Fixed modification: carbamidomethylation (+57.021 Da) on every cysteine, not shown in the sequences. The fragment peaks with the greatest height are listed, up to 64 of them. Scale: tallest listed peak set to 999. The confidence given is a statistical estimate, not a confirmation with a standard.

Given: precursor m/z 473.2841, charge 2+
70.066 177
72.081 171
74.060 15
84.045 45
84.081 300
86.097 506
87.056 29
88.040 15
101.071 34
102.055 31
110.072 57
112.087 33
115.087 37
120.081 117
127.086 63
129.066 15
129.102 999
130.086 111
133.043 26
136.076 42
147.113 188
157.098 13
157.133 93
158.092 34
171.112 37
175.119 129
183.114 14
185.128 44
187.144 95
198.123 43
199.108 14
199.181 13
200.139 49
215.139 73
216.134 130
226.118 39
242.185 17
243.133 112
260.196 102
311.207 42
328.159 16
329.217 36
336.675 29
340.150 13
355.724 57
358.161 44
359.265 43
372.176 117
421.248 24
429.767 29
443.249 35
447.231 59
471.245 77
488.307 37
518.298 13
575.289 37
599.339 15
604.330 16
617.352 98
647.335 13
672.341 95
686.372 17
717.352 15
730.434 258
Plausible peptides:
1) SKLEEVLK - secure, 99%
Molecular formula: C42H76N10O14 | Precursor mass error: -0.6 ppm | Share of listed intensity explained: 66% | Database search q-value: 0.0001 | Neutral mass: 944.554 Da | Stretches of unproven order: none
Ions assigned: 147.113 (y1) | 260.196 (y2) | 359.265 (y3) | 488.307 (y4) | 617.352 (y5) | 730.434 (y6) | 429.767 (y7^2+) | 216.134 (b2) | 329.217 (b3) | 686.372 (b6) | 129.102 (y1-H2O) | 130.086 (y1-NH3) | 242.185 (y2-H2O) | 599.339 (y5-H2O) | 198.123 (b2-H2O) | 199.108 (b2-NH3) | 311.207 (b3-H2O) | 340.150 (int. EEV-H2O) | 358.161 (int. EEV) | 372.176 (int. LEE) | 471.245 (int. LEEV) | 72.081 (Imm-V) | 84.045 (Imm-E-H2O) | 84.081 (Imm-K-NH3) | 86.097 (Imm-L/I) | 102.055 (Imm-E)

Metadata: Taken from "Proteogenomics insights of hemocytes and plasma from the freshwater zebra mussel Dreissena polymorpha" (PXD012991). Taxonomy: Dreissena polymorpha. Peptides were generated by digestion with trypsin. Acquired on Q Exactive.